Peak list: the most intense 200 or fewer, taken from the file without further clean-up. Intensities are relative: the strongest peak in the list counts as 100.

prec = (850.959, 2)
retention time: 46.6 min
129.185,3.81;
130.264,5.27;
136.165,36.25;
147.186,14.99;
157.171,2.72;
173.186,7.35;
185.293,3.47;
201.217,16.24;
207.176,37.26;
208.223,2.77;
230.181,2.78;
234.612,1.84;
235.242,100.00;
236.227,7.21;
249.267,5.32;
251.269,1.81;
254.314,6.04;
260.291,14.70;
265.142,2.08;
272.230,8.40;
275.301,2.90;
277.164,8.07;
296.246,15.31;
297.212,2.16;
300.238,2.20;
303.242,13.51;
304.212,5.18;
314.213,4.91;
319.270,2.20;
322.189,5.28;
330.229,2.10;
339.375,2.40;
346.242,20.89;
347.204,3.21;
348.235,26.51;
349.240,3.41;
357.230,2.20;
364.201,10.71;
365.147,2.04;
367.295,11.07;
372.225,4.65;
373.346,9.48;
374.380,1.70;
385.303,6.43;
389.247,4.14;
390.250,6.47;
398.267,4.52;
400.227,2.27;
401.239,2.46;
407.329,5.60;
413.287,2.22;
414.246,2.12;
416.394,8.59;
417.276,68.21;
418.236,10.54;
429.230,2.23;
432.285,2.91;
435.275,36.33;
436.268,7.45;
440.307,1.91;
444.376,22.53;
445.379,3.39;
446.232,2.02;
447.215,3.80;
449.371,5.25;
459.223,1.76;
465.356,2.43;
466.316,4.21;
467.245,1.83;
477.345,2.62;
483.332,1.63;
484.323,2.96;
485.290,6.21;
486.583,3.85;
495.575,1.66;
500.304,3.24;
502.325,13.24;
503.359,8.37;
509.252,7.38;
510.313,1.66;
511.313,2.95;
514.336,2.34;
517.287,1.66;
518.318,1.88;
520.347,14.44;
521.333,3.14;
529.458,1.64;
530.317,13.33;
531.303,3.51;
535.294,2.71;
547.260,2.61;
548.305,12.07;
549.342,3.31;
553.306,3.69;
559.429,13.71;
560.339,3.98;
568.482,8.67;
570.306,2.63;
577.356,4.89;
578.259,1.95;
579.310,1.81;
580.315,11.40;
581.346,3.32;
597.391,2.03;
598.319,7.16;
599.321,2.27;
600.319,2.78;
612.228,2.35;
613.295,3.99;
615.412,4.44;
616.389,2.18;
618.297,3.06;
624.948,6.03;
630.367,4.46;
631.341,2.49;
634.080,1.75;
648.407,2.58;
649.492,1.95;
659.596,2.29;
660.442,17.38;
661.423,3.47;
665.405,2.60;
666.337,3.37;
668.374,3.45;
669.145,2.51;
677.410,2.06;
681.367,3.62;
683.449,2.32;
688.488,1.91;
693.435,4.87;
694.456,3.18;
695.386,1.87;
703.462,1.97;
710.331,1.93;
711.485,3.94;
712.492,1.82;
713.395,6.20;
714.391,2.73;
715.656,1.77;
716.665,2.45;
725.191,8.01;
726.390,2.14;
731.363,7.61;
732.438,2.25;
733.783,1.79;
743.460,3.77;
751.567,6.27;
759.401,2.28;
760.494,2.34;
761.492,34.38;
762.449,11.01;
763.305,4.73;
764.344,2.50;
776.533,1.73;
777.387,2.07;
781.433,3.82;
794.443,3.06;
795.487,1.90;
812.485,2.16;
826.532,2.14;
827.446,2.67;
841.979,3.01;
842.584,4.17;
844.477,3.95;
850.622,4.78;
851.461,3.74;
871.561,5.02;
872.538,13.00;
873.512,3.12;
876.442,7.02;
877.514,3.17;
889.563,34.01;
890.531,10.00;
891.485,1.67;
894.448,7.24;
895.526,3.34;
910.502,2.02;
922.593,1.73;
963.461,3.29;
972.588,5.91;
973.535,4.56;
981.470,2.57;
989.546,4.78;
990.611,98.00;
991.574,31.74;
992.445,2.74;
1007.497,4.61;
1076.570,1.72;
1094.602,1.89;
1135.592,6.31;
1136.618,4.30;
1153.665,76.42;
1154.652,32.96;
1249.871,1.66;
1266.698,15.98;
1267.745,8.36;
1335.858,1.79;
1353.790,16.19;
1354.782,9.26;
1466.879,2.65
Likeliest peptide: YALSLYTQTTDALIK
Match probability: 60%
Could also be: something unlisted (confidence 40%)
Measured neutral mass: 1699.903 Da
Ions assigned: y11 at 1266.698 | b5 at 548.305 | y10-18 at 1135.592 | y7-18^2 at 372.225 | y9-17 at 973.535 | y12-18^2 at 668.374

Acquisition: Conditions of this sample: run type: standard. The experiment used HCD for fragmentation. The sample consists of synthetic peptides.